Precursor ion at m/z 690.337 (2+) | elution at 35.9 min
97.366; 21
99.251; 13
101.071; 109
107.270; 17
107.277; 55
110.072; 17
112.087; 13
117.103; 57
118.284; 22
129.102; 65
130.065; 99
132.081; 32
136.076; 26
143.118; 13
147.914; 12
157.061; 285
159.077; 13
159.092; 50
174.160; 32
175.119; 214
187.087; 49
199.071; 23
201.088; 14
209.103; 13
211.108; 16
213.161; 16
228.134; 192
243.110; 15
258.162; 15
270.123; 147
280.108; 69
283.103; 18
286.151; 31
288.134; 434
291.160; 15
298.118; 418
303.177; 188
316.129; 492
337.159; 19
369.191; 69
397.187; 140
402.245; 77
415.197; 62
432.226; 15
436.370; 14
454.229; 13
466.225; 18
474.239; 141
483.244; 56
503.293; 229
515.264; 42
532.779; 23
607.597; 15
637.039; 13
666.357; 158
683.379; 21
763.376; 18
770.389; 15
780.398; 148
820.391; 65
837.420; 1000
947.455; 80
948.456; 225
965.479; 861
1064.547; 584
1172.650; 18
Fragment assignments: y(1)+ at 175.119, y(2)+ at 303.177, y(3)+ at 402.245, y(4)+ at 503.293, y(5)+ at 666.357, y(6)+ at 780.398, y(7)+ at 837.420, y(8)+ at 965.479, y(8)++ at 483.244, y(9)+ at 1064.547, y(9)++ at 532.779, b(2)+ at 316.129, b(3)+ at 415.197, y(2)-NH3+ at 286.151, y(6)-NH3+ at 763.376, y(7)-NH3+ at 820.391, y(8)-NH3+ at 948.456, y(8)-H2O++ at 474.239, b(2)-H2O+ at 298.118, b(3)-H2O+ at 397.187, a(2)+ at 288.134, VQ internal at 228.134, imm. Q at 101.071, imm. R-NH3 at 112.087, imm. Y at 136.076, imm. W at 159.092
Sequence: EWVQGNYTVQR
Conf.: 99%
Bonds covered: 9 of 10 | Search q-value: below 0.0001 | From protein: CTP synthase (pyrG, A1B8D4) | Protein positions: 422-432 | Species: Paracoccus denitrificans | Observed mass: 1378.659 Da | Order not shown by the fragments: E1-W2

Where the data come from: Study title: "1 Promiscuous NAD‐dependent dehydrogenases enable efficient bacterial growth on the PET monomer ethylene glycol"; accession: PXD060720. This sample is of Paracoccus denitrificans SD1 origin. Experimental condition: material: cells. Enzymatic digestion was performed using trypsin. Tandem mass spectra were obtained on Orbitrap Exploris 480 by means of HCD fragmentation.